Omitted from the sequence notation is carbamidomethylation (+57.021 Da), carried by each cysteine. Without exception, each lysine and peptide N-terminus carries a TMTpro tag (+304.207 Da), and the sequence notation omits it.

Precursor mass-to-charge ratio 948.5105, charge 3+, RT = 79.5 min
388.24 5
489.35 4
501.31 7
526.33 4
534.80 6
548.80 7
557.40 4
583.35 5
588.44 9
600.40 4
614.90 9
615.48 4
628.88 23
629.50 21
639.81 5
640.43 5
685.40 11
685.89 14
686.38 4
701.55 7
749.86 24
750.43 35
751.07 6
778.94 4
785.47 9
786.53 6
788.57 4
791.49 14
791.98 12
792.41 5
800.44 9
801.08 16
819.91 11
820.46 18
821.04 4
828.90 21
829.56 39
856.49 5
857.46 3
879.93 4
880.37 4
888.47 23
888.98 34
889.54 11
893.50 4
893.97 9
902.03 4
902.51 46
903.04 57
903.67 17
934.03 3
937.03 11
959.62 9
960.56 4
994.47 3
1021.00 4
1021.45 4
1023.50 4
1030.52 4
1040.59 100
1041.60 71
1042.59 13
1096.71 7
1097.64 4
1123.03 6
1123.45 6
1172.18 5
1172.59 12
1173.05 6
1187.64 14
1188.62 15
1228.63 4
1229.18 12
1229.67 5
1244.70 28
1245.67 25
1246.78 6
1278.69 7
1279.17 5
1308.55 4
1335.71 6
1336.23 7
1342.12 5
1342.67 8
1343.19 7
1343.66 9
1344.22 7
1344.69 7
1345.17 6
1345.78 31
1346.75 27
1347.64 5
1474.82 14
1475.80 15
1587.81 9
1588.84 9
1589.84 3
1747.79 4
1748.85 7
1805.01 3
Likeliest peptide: ALVLSNGHCLETGFPSAGQVIVNR 0.99
Precursor error: +0.4 ppm | Explained intensity: 52% | Cleavages seen: 17 of 23 | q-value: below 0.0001 | From protein: Serine protease (KY5_7358c, A0A291QLI5) | Location: 81-104
Peak labels: y3 = 388.24, y4 = 501.31, y5 = 600.40, y7 = 785.47, y8 = 856.49, y10 = 1040.59, y11 = 1187.64, y12 = 1244.70, y13 = 1345.78, y14 = 1474.82, y15 = 1587.81, b2 = 489.35, b3 = 588.44, b4 = 701.55, b5 = 788.57, b7 = 959.62, b8 = 1096.71, b8 2+ = 548.80, b9 2+ = 628.88, b10 2+ = 685.40, b11 2+ = 749.86, b12 2+ = 800.44, b13 2+ = 828.90, b16 2+ = 994.47, b20 2+ = 1172.59, y5-NH3 = 583.35, y17-H2O 2+ = 934.03, b12-H2O 2+ = 791.49, b13-H2O 2+ = 819.91, b14-H2O 2+ = 893.50, b14 2+ or b6 = 902.51, y7 isotope = 786.53, y8 isotope = 857.46, b7 isotope = 960.56, y10 isotope = 1041.60, b8 isotope = 1097.64, y12 isotope = 1245.67, y13 isotope = 1346.75, y14 isotope = 1475.80, y15 isotope = 1588.84

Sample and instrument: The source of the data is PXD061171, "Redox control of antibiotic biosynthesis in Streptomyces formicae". Sample organism: Streptomyces formicae. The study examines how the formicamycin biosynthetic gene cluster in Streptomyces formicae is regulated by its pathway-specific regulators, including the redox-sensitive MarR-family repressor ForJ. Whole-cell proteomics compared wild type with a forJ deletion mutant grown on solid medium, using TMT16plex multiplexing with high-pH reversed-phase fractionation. Sample conditions: material: whole-cell biomass; medium: SFM agar; time: 5 days growth. The enzyme used for digestion was trypsin. Instrument: Orbitrap Eclipse, CID. Fragment m/z values are accurate only to about 0.5.